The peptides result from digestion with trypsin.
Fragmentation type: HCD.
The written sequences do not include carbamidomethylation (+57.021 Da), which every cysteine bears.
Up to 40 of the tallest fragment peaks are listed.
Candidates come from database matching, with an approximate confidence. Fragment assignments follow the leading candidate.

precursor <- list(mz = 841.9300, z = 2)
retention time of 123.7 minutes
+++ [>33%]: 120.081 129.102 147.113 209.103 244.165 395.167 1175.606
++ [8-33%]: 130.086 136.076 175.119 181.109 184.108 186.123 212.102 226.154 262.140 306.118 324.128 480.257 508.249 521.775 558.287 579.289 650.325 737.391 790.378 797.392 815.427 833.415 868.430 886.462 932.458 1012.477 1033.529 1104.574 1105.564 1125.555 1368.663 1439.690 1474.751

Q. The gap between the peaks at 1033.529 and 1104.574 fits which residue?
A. The observed gap, 71.045, agrees with the residue mass of alanine (A), 71.037.

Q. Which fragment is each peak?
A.
244.165,y2+
209.103,b2+
129.102,y1-H2O+
395.167,b4+
147.113,y1+
1175.606,y12+
120.081,Imm-F
650.325,b7+
508.249,b5+
579.289,b6+
1439.690,b15+
324.128,b3+
480.257,a5+
306.118,b3-H2O+
181.109,a2+
797.392,b8+
1104.574,y11+
226.154,y2-H2O+
1033.529,y10+
815.427,y8+
886.462,y9+
833.415,precursor-NH3++
558.287,y5+
868.430,b9+
130.086,y1-NH3+
1474.751,y15+
1012.477,b11+

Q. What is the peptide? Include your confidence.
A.
* HADALAAFASGLAQDPK	fairly high

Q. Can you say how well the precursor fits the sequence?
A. We calculate m/z 841.9285, so the error is +1.8 ppm.

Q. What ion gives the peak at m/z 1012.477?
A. m/z 1012.477 is assigned as b11+, that is, the first 11 residues (HADALAAFASG), charge 1+.

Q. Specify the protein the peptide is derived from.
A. Tetratricopeptide repeat protein 28 (TTC28, Q96AY4), residues 142 to 158.